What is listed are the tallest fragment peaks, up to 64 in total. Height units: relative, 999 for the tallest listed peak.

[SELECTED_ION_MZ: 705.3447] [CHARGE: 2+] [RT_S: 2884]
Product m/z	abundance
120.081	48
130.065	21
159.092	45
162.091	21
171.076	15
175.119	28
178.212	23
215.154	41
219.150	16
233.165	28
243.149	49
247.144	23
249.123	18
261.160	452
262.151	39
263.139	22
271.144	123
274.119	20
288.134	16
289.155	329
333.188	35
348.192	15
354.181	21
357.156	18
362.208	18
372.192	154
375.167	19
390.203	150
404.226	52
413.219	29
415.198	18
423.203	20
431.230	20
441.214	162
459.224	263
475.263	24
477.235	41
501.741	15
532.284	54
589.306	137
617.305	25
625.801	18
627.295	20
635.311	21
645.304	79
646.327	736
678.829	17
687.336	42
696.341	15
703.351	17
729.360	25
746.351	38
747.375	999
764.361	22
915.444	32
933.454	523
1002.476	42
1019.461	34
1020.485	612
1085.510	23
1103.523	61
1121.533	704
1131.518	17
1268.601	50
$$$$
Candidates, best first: {"[Acetyl]-VFTSWTGGGAAASR": "80%"}
Annotation:
| m/z | ion |
|---|---|
| 120.08 | immonium F |
| 159.09 | immonium W |
| 175.12 | y_1 |
| 249.12 | internal-FT |
| 261.16 | a_2 |
| 262.15 | y_2 |
| 271.14 | b_2-H2O |
| 274.12 | internal-SW |
| 288.13 | internal-WT |
| 289.16 | b_2 |
| 333.19 | y_3 |
| 357.16 | internal-TSW-H2O |
| 362.21 | a_3 |
| 372.19 | b_3-H2O |
| 375.17 | internal-TSW |
| 390.20 | b_3 |
| 404.23 | y_4 |
| 459.22 | b_4-H2O |
| 475.26 | y_5 |
| 477.24 | b_4 |
| 501.74 | y_11-H2O++ |
| 532.28 | y_6 |
| 589.31 | y_7 |
| 625.80 | y_13-H2O++ |
| 645.30 | b_5-H2O |
| 646.33 | y_8 |
| 696.34 | p-H2O++ |
| 729.36 | y_9-H2O |
| 746.35 | b_6-H2O |
| 747.38 | y_9 |
| 764.36 | b_6 |
| 915.44 | y_10-H2O |
| 933.45 | y_10 |
| 1002.48 | y_11-H2O |
| 1020.49 | y_11 |
| 1103.52 | y_12-H2O |
| 1121.53 | y_12 |
| 1268.60 | y_13 |

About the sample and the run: The study covers Homo sapiens and Rattus norvegicus. Experimental condition: strain: H9c2; material: cardiomyoblast cells, GFP-Trap eluate gel band; genotype: overexpression of human EGFP-G3BP1 (adenovirus); dose: MOI 50; time: 24 h after transduction; medium: DMEM with 10% fetal bovine serum; extract: GFP-Trap pull-down, in-gel trypsin digest; fraction: gel bands a-b (~79 kDa doublet). Digestion protease: trypsin. The measurements used Orbitrap Fusion Lumos as the mass spectrometer and HCD for fragmentation.